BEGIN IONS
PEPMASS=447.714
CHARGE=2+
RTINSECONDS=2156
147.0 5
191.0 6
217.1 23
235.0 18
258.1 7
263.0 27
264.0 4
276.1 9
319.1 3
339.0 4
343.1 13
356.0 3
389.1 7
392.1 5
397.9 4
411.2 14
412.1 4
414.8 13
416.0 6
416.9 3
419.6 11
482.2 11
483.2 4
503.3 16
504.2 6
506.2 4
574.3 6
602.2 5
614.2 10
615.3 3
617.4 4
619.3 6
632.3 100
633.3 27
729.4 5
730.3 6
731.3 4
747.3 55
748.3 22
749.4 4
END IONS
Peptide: FDENIEK
Confidence in the match: very strong, 99%
Other contenders: -
Elemental formula: C39H59N9O15 | Monoisotopic mass: 893.4131 Da | Intensity explained: 70% | Bonds covered: 6 of 6 | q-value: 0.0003 | Protein: Helicase/UvrB N-terminal domain-containing protein (mhp331, Q600X2) | Protein positions: 309-315 | Precursor neutral mass: 893.413 Da | Residues the ladder does not order: none
Peaks accounted for: 632.3 is y5, 747.3 is y6, 633.3 is y5 M+1, 263.0 is b2, 748.3 is b6, 235.0 is a2, 503.3 is y4, 614.2 is y5-H2O, 276.1 is y2, 258.1 is y2-H2O, 389.1 is y3, 504.2 is y4 M+1, 619.3 is b5, 602.2 is b5-NH3, 729.4 is y6-H2O, 147.0 is y1, 392.1 is b3, 506.2 is b4, 749.4 is b6 M+1

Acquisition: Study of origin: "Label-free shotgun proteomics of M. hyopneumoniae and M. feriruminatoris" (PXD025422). Organisms in this study: Mesomycoplasma hyopneumoniae 232 and Mycoplasma feriruminatoris. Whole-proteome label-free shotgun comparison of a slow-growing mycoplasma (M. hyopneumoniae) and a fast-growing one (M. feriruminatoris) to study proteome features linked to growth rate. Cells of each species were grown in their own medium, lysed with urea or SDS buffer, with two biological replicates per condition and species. Washed cell pellets lysed in urea or SDS (FASP) buffer, reduced, alkylated, digested with Lys-C then trypsin, C18 desalted; nanoLC C18 120 min gradient on LTQ-Orbitrap Velos Pro, positive DDA top-20 CID. Conditions of this sample: strain: 232; material: cells; medium: Hayflick medium without glucose with 0.5% sodium pyruvate; time: 48 h growth. Digestion enzyme: trypsin. Mass spectrometer LTQ Orbitrap Velos, fragmentation CID. Fragment m/z values are accurate only to about 0.5.